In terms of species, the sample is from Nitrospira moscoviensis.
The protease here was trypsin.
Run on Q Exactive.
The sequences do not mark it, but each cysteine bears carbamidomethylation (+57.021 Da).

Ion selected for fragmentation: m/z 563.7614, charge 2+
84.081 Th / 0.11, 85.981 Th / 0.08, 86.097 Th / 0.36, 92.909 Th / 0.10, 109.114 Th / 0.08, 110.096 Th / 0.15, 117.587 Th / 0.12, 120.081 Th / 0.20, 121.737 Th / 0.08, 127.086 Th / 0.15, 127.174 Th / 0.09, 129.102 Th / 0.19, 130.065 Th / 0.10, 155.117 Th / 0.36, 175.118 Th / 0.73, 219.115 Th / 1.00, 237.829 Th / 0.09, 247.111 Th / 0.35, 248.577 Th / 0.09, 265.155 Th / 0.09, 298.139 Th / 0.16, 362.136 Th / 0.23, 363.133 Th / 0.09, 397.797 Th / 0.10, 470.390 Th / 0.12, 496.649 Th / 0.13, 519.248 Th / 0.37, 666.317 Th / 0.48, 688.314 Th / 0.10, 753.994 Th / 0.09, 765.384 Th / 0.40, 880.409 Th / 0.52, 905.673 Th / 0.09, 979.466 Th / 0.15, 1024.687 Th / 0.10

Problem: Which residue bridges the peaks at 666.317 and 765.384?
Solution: The gap amounts to 99.067; the matching residue is valine (V) at residue mass 99.068.

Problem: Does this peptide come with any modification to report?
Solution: Yes. To report: oxidation on M1.

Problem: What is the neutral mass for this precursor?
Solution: The neutral mass is 1125.508 Da, from (m/z − 1.00728) × 2.

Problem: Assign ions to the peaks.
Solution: imm(F) = 120.081; y1+ = 175.118; a2+ = 219.115; b2+ = 247.111; b3-CH4SO+ = 298.139; b3+ = 362.136; y5+ = 519.248; y6+ = 666.317; y7+ = 765.384; y8+ = 880.409

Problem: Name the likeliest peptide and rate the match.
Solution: M[+15.9949]VDVFASADR, probability 0.99